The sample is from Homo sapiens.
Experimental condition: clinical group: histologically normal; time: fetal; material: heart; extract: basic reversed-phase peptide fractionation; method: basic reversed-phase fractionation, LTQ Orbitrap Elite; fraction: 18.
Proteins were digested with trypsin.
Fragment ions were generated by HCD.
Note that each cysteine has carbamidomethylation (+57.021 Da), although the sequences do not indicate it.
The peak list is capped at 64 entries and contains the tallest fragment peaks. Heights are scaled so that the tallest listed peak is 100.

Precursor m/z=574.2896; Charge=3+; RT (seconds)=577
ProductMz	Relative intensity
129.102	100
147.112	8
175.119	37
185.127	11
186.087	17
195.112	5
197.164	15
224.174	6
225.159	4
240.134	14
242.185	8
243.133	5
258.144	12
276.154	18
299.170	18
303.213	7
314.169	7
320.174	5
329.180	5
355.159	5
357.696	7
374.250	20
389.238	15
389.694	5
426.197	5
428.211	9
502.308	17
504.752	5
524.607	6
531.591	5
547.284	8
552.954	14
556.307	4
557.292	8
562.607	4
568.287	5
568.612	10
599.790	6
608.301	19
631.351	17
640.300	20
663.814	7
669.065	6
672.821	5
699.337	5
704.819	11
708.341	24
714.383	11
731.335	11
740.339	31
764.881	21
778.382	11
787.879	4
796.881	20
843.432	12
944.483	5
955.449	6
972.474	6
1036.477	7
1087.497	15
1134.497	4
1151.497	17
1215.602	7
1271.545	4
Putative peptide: KLAEKDEEM[+15.9949]EQAKR - 99%
Mods: oxidation on M9; Elemental formula: C70H121N21O27S; Theoretical neutral mass: 1719.8461 Da; Error: +0.5 ppm; Explained intensity: 55%; Backbone bonds with an ion: 12 of 13; Neutral mass: 1719.847 Da; Order not fixed by the main ion series: none
Annotated peaks: 175.12 = y1 | 224.17 = b2-H2O | 225.16 = b2-NH3 | 242.19 = b2 | 303.21 = y2 | 314.17 = internal LAE | 329.18 = internal AEK | 357.70 = y6-CH4SO++ | 374.25 = y3 | 389.69 = y6++ | 502.31 = y4 | 531.59 = y13+++ | 552.95 = precursor-CH4SO+++ | 568.29 = precursor-H2O+++ | 568.61 = precursor-NH3+++ | 608.30 = y10-CH4SO++ | 631.35 = y5 | 640.30 = y10++ | 672.82 = y11-CH4SO++ | 704.82 = y11++ | 708.34 = y12-CH4SO++ | 714.38 = y6-CH4SO | 731.34 = y12-H2O++ | 740.34 = y12++ | 764.88 = y13-CH4SO++ | 778.38 = y6 | 787.88 = y13-H2O++ | 796.88 = y13++ | 843.43 = y7-CH4SO | 972.47 = y8-CH4SO | 1036.48 = y8 | 1087.50 = y9-CH4SO | 1151.50 = y9